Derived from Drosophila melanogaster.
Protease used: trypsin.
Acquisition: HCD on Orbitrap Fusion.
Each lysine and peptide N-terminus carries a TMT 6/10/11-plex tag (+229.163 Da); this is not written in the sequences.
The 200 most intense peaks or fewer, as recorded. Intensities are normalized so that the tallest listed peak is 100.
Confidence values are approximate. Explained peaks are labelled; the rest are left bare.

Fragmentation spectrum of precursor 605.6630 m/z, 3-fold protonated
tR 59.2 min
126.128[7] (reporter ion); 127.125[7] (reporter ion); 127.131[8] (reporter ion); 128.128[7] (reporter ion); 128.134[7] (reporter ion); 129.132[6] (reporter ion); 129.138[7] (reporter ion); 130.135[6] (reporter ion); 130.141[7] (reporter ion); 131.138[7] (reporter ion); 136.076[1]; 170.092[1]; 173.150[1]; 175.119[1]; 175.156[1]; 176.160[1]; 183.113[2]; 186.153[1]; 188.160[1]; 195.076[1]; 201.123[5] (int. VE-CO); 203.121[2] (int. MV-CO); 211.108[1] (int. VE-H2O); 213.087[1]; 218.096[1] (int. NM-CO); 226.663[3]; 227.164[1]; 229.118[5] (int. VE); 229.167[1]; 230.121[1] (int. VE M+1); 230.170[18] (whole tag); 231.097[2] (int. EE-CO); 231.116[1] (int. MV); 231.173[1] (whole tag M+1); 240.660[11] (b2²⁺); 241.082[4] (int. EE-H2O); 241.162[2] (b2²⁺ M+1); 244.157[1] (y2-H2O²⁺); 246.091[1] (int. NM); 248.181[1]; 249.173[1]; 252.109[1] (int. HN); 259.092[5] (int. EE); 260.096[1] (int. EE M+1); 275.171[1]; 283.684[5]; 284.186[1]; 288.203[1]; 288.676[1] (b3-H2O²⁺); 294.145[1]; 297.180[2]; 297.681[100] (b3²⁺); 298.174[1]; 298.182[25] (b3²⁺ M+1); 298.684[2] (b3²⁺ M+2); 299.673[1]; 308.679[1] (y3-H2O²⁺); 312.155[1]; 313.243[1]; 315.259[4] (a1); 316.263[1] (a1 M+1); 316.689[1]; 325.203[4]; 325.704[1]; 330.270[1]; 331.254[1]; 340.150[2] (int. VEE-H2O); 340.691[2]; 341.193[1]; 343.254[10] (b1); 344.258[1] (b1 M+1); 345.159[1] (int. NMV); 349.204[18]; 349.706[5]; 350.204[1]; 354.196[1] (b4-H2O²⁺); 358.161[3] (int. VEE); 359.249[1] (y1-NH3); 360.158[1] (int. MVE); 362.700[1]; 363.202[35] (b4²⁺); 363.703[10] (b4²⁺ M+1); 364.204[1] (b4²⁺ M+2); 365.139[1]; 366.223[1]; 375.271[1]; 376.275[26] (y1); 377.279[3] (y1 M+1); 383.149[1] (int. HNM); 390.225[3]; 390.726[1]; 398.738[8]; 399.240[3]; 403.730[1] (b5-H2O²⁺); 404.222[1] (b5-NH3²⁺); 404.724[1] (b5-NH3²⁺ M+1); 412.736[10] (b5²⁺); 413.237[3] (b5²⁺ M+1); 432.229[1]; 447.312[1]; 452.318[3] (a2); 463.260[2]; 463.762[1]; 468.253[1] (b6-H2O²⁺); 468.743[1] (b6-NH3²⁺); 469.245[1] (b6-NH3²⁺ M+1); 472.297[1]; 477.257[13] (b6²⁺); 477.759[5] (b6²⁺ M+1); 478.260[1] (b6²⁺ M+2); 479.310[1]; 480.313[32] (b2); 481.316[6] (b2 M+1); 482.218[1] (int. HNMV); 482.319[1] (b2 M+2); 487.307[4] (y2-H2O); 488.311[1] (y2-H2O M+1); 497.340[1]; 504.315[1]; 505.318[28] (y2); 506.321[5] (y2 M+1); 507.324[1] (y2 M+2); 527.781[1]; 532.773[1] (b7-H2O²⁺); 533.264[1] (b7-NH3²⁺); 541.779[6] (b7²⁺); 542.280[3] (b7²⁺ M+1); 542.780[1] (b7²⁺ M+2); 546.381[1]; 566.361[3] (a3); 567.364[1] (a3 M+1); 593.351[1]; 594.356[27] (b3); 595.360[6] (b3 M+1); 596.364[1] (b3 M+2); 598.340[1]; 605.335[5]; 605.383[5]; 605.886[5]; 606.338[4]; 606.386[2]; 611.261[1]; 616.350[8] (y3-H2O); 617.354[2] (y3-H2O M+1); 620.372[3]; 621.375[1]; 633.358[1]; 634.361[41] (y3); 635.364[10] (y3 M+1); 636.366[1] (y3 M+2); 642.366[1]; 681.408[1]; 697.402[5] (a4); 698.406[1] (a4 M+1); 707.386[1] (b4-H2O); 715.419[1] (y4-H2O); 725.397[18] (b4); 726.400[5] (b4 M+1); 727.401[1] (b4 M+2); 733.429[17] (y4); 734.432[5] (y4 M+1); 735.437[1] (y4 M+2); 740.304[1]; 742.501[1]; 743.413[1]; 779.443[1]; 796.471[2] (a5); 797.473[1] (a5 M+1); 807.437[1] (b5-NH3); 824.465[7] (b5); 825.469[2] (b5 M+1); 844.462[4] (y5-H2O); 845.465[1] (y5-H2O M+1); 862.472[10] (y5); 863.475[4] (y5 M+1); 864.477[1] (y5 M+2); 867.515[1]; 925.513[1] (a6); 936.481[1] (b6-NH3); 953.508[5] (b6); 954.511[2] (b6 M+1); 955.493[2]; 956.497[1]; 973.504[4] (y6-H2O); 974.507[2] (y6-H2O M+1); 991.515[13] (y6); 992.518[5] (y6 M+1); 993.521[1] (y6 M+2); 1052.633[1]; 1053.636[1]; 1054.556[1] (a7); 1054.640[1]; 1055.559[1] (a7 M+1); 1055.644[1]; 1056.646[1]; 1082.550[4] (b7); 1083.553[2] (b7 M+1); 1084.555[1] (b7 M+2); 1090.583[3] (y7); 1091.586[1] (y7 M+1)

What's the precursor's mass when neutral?
1813.967 Da, obtained as 3 × (m/z − 1.00728).

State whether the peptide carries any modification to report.
No, none.

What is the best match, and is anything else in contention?
IHNMVEEVEEK
Confidence in the match: very high
Other possibilities: -

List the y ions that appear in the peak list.
y1, y2, y3, y4, y5, y6 and y7.

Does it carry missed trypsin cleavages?
It has none.